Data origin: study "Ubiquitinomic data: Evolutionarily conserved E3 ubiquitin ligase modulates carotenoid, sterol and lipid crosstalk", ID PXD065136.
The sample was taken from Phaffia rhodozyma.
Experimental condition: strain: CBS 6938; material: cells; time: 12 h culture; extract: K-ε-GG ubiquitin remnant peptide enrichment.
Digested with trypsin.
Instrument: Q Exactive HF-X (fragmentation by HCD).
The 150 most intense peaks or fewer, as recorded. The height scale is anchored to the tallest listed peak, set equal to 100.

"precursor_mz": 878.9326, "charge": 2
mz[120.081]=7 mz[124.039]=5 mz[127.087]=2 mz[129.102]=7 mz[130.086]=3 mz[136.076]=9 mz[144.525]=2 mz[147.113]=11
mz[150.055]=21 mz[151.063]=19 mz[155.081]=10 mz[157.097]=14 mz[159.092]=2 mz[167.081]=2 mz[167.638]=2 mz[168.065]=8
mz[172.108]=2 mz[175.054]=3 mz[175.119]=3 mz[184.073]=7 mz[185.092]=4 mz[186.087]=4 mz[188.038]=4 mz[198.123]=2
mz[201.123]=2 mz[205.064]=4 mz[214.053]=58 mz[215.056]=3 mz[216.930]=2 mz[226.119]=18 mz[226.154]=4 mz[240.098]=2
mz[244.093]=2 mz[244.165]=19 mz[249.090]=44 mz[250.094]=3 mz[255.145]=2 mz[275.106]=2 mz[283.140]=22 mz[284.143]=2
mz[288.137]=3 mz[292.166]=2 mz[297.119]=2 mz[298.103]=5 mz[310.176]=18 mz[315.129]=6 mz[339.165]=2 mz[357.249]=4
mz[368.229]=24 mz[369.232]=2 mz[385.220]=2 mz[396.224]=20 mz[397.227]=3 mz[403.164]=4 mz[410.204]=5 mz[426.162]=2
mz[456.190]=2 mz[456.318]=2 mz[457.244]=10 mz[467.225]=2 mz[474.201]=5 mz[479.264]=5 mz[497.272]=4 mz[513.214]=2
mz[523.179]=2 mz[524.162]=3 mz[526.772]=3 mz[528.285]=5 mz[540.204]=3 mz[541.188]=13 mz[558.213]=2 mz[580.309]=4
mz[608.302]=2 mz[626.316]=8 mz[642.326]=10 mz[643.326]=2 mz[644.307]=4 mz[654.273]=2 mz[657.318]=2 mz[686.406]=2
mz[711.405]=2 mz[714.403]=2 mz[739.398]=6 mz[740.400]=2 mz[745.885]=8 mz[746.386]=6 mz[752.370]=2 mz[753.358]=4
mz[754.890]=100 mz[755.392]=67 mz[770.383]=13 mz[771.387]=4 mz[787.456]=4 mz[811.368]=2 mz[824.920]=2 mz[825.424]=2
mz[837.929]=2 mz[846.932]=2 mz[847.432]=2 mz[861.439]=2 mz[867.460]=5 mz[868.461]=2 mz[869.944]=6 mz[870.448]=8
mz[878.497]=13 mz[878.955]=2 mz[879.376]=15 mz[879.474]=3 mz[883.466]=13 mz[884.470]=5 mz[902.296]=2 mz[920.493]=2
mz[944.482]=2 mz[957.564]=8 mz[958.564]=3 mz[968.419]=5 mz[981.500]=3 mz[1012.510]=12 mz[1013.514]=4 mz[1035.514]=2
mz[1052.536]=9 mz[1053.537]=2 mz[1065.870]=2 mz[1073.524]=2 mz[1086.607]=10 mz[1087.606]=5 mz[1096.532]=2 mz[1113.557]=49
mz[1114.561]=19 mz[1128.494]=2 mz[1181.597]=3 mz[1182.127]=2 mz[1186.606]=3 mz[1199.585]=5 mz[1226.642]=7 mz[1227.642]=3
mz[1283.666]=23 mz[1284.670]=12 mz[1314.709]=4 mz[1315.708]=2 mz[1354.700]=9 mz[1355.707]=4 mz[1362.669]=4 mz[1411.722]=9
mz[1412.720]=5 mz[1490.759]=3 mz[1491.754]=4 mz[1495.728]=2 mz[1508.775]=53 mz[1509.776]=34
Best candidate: TM(ox)PGAGITEIQNAFYK - high
Modified residues: oxidation on M2; Formula: C78H121N19O25S; Monoisotopic mass: 1755.8502 Da; Share of listed intensity explained: 61%; Backbone bonds with an ion: 14 of 15; From protein: phosphoglucomutase (alpha-D-glucose-1,6-bisphosphate-dependent) (A0A0F7SJW7); Protein's organism: Phaffia rhodozyma; Measured neutral mass: 1755.851 Da; Order not shown by the fragments: T1-M2
Labelled peaks: 120.081 F immonium | 127.087 PG-CO internal | 129.102 y1-H2O | 130.086 y1-NH3 | 136.076 Y immonium | 147.113 y1 | 155.081 PG internal | 185.092 b2-CH4SO | 186.087 NA internal | 226.119 PGA internal | 249.090 b2 | 250.094 b2 isotope | 283.140 PGAG internal | 284.143 PGAG internal isotope | 292.166 y2-H2O | 310.176 y2 | 339.165 b4-CH4SO | 396.224 PGAGI internal | 397.227 PGAGI internal isotope | 403.164 b4 | 410.204 b5-CH4SO | 456.190 b5-H2O | 457.244 y3 | 467.225 b6-CH4SO | 474.201 b5 | 497.272 PGAGIT internal | 513.214 b6-H2O | 528.285 y4 | 580.309 b7-CH4SO | 642.326 y5 | 643.326 y5 isotope | 644.307 b7 | 745.885 y14-H2O 2+ | 746.386 y14-H2O 2+ isotope | 753.358 y6-NH3 | 754.890 y14 2+ | 755.392 y14 2+ isotope | 770.383 y6 | 771.387 y6 isotope | 846.932 parent-CH4SO 2+ | 847.432 parent-CH4SO 2+ isotope | 883.466 y7 | 884.470 y7 isotope | 1012.510 y8 | 1013.514 y8 isotope | 1096.532 y9-NH3 | 1113.557 y9 | 1114.561 y9 isotope | 1226.642 y10 | 1227.642 y10 isotope | 1283.666 y11 | 1284.670 y11 isotope | 1354.700 y12 | 1355.707 y12 isotope | 1411.722 y13 | 1412.720 y13 isotope | 1490.759 y14-H2O | 1491.754 y14-NH3 | 1508.775 y14 | 1509.776 y14 isotope